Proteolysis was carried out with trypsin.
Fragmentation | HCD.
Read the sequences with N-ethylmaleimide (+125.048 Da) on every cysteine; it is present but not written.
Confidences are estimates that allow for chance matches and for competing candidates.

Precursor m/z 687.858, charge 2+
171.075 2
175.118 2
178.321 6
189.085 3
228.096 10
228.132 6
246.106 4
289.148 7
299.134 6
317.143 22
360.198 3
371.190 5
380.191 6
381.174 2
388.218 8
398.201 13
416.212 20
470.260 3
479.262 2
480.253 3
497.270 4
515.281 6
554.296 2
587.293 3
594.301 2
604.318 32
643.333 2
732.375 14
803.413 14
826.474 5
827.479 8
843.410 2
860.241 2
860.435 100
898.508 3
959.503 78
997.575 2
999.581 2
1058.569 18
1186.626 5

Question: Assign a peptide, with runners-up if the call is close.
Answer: STGAVVGAQPFGGAR (confidence 99%)

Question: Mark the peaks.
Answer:
171.08 → b2-H2O
175.12 → y1
189.09 → b2
228.10 → b3-H2O
228.13 → GAV internal
246.11 → b3
289.15 → a4
299.13 → b4-H2O
317.14 → b4
360.20 → y4
388.22 → a5
398.20 → b5-H2O
416.21 → b5
480.25 → y10^2
497.27 → b6-H2O
515.28 → b6
554.30 → b7-H2O
587.29 → y6-NH3
604.32 → y6
643.33 → b8
732.38 → y7
803.41 → y8
843.41 → y9-NH3
860.44 → y9
959.50 → y10
1058.57 → y11
1186.63 → y13

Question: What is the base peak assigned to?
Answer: The ion y9 accounts for m/z 860.435: the last 9 residues (GAQPFGGAR), charge 1+.